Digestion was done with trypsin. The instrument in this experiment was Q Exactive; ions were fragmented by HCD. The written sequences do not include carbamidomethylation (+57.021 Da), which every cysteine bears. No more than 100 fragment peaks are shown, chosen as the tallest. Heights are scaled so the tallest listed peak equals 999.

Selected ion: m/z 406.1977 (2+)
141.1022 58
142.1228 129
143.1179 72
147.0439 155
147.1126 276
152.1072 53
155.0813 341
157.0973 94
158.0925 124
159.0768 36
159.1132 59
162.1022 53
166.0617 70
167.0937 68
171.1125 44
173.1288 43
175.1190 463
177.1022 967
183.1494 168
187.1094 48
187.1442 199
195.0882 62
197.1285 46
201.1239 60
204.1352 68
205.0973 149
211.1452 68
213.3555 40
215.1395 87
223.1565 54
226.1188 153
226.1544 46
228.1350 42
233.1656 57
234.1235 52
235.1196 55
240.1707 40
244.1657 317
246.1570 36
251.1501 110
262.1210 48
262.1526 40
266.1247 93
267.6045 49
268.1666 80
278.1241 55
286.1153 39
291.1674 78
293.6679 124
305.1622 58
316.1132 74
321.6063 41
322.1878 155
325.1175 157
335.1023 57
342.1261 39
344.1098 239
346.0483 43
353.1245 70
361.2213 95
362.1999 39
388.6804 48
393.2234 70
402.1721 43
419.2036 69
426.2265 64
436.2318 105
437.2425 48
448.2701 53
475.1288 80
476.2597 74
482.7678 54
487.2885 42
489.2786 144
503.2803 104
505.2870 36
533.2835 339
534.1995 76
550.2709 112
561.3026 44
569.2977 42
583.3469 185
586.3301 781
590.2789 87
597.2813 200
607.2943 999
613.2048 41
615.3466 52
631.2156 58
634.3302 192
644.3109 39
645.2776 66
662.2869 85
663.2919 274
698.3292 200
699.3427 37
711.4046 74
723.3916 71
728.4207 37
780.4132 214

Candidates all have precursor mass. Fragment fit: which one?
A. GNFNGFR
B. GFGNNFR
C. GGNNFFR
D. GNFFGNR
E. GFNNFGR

Candidate B. Matched b and y ions by option: 2 for A, 7 for B, 2 for C, 1 for D and 3 for E.

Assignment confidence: 95%
Ion assignments: y1-NH3 = 158.0925, y1 = 175.1190, a2 = 177.1022, b2 = 205.0973, a3 = 234.1235, b3 = 262.1210, internal GNN = 286.1153, y2-NH3 = 305.1622, y2 = 322.1878, y3-NH3 = 419.2036, y3 = 436.2318, y4 = 550.2709, y5 = 607.2943